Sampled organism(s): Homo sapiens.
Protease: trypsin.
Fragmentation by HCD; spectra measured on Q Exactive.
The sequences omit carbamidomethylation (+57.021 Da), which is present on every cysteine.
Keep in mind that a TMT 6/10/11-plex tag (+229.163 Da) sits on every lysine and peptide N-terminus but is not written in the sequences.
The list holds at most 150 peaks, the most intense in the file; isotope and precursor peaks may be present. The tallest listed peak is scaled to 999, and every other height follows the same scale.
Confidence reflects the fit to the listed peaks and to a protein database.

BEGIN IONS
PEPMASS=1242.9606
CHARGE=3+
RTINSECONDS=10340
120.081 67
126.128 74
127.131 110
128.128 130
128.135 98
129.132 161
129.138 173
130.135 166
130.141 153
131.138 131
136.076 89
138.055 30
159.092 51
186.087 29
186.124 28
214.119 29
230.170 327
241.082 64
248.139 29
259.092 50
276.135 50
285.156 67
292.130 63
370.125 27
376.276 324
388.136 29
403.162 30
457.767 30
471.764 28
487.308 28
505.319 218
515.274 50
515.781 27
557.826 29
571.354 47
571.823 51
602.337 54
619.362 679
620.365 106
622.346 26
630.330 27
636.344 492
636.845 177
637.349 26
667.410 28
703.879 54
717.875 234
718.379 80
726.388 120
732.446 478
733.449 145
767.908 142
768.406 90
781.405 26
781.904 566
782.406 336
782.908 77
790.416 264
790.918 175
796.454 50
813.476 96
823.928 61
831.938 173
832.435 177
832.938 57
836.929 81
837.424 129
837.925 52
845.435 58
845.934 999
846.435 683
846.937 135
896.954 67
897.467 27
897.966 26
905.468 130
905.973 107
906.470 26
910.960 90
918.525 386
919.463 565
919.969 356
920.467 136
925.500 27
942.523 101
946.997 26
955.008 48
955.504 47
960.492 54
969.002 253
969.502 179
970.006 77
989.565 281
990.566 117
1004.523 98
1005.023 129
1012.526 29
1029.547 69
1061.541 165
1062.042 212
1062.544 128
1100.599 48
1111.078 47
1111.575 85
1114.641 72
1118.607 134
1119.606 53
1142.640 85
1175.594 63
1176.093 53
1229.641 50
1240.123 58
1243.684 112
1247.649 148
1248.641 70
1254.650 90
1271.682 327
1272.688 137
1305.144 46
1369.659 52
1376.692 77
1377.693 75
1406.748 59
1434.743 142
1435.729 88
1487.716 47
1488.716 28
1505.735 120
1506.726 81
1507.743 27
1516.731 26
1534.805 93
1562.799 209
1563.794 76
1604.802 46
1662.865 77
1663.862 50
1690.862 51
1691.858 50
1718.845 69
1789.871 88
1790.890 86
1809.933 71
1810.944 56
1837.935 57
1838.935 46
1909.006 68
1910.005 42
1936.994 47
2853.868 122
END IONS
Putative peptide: GQRLEESLEYQQFVANVEEEEAWINEK selected as M+1
Conf.: 0.99
Explained intensity: 85%
Protein: Spectrin alpha chain, non-erythrocytic 1 (SPTAN1, Q13813)
Species: Homo sapiens
Fragment assignments: 120.081 imm(F) | 126.128 tag reporter | 127.131 tag reporter | 128.128 tag reporter | 128.135 tag reporter | 129.132 tag reporter | 129.138 tag reporter | 130.135 tag reporter | 130.141 tag reporter | 131.138 tag reporter | 136.076 imm(Y) | 159.092 imm(W) | 186.087 internal-AN | 186.124 internal-NV-CO | 214.119 internal-NV | 230.170 tag ion | 241.082 internal-EE-H2O | 248.139 internal-QF-CO | 259.092 internal-EE | 276.135 internal-QF | 285.156 internal-VAN | 292.130 internal-YQ | 370.125 internal-EEE-H2O | 376.276 y1 | 388.136 internal-EEE | 471.764 b6(2+) | 487.308 y2-H2O | 505.319 y2 | 571.354 b3 | 571.823 b8(2+) | 602.337 y3-NH3 | 619.362 y3 | 620.365 y3 13C | 636.344 b9(2+) | 636.845 b9(2+) 13C | 637.349 b9(2+) 13C2 | 667.410 b4-NH3 | 717.875 b10(2+) | 718.379 b10(2+) 13C | 732.446 y4 | 733.449 y4 13C | 781.904 b11(2+) | 782.406 b11(2+) 13C | 782.908 b11(2+) 13C2 | 796.454 b5-NH3 | 813.476 b5 | 836.929 b12-H2O(2+) | 837.424 b12-NH3(2+) | 837.925 b12-NH3(2+) 13C | 845.934 b12(2+) | 846.435 b12(2+) 13C | 846.937 b12(2+) 13C2 | 910.960 b13-NH3(2+) | 918.525 y5 | 919.463 b13(2+) | 919.969 b13(2+) 13C | 920.467 b13(2+) 13C2 | 925.500 b6-NH3 | 942.523 b6 | 960.492 b14-NH3(2+) | 969.002 b14(2+) | 969.502 b14(2+) 13C | 970.006 b14(2+) 13C2 | 989.565 y6 | 990.566 y6 13C | 1004.523 b15(2+) | 1005.023 b15(2+) 13C | 1012.526 b7-NH3 | 1029.547 b7 | 1061.541 b16(2+) | 1062.042 b16(2+) 13C | 1062.544 b16(2+) 13C2 | 1100.599 y7-H2O | 1111.078 b17(2+) | 1111.575 b17(2+) 13C | 1114.641 a8 | 1118.607 y7 | 1119.606 y7 13C | 1142.640 b8 | 1175.594 b18(2+) | 1176.093 b18(2+) 13C | 1229.641 y8-H2O | 1240.123 b19(2+) | 1243.684 a9 | 1247.649 y8 | 1254.650 b9-NH3 | 1271.682 b9 | 1272.688 b9 13C | 1376.692 y9 | 1377.693 y9 13C | 1406.748 a10 | 1434.743 b10 | 1487.716 y10-H2O | 1488.716 y10-H2O 13C | 1505.735 y10 | 1506.726 y10 13C | 1534.805 a11 | 1562.799 b11 | 1563.794 b11 13C | 1604.802 y11 | 1662.865 a12 | 1663.862 a12 13C | 1690.862 b12 | 1691.858 b12 13C | 1718.845 y12 | 1789.871 y13 | 1809.933 a13 | 1810.944 a13 13C | 1837.935 b13 | 1838.935 b13 13C | 1909.006 a14 | 1910.005 a14 13C | 1936.994 b14